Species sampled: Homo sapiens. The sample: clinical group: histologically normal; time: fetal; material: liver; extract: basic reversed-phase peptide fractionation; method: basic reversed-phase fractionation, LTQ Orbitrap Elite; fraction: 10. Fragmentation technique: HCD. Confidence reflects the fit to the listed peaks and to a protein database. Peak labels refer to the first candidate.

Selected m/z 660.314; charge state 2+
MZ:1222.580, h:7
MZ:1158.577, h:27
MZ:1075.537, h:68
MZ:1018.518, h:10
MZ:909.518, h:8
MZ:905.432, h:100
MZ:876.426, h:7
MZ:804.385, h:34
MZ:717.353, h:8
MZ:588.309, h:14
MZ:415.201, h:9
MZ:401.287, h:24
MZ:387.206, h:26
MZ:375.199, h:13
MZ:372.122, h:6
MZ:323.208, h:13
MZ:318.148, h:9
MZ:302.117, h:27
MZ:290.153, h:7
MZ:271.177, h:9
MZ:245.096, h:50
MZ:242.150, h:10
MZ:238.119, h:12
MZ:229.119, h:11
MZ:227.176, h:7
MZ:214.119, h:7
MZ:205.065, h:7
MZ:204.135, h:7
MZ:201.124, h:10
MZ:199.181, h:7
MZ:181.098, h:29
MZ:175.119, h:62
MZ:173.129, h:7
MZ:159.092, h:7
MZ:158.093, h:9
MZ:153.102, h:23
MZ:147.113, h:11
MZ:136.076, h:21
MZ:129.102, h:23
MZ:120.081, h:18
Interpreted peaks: 158.093 (y1-NH3) | 175.119 (y1) | 181.098 (b2-CH4SO) | 205.065 (internal-M[Oxidation]G) | 214.119 (internal-NV) | 238.119 (b3-CH4SO) | 245.096 (b2) | 302.117 (b3) | 318.148 (internal-M[Oxidation]GI) | 375.199 (y3) | 387.206 (a4) | 415.201 (b4) | 588.309 (y5) | 717.353 (y6) | 804.385 (y7) | 905.432 (y8) | 1018.518 (y9) | 1075.537 (y10) | 1158.577 (y11-CH4SO) | 1222.580 (y11)
Interpretation: PM[Oxidation]GITSENVAER [very strong]
Modifications: oxidation on M2 | Chemical formula: C53H90N16O21S | Share of listed intensity explained: 69% | Protein's organism: Homo sapiens | Measured neutral mass: 1318.613 Da | Residues whose order the peaks leave open: N8-V9, A10-E11